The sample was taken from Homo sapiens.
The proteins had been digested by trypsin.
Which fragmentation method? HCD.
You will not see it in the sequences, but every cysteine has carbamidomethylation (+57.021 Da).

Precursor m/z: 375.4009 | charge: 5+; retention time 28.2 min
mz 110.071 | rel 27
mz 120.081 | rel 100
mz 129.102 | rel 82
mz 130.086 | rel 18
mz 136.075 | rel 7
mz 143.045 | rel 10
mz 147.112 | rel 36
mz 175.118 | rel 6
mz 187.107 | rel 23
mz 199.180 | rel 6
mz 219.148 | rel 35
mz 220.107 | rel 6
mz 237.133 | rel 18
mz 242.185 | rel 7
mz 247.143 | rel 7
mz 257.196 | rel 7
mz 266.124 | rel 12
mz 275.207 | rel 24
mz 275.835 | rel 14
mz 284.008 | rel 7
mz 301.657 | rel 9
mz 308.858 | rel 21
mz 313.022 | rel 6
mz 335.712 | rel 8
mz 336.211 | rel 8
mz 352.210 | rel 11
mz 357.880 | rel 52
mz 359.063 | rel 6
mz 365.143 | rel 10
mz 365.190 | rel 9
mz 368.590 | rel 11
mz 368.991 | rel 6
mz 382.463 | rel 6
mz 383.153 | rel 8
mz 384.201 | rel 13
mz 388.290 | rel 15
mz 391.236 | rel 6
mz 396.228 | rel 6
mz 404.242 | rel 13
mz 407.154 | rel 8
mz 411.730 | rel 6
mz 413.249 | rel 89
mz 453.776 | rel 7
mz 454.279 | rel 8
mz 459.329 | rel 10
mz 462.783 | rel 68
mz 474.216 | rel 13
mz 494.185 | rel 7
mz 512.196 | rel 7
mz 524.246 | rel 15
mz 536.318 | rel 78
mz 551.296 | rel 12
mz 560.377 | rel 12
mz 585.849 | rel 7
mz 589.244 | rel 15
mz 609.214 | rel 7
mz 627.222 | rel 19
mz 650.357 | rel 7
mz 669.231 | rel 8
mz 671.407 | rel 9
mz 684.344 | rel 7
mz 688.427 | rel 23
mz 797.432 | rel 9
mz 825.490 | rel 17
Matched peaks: 147.11 -> y1 | 275.21 -> y2 | 388.29 -> y3 | 459.33 -> y4 | 560.38 -> y5 | 688.43 -> y6 | 825.49 -> y7 | 413.25 -> y7 2+ | 275.84 -> y7 3+ | 462.78 -> y8 2+ | 308.86 -> y8 3+ | 536.32 -> y9 2+ | 357.88 -> y9 3+ | 585.85 -> y10 2+ | 129.10 -> y1-H2O | 130.09 -> y1-NH3 | 257.20 -> y2-H2O | 671.41 -> y6-NH3 | 335.71 -> y6-H2O 2+ | 404.24 -> y7-H2O 2+ | 453.78 -> y8-H2O 2+ | 219.15 -> int. VF-CO | 237.13 -> int. VH | 242.19 -> int. IK | 247.14 -> int. VF | 266.12 -> int. HQ | 365.19 -> int. VHQ | 384.20 -> int. FVH | 474.22 -> int. DTKE | 110.07 -> immonium H | 120.08 -> immonium F
Best hit: NDTKEDVFVHQTAIKK - 0.99
PTMs: none
Theoretical neutral mass: 1871.9741 Da
Bonds covered: 10 of 15
Order not shown by the fragments: N1-D6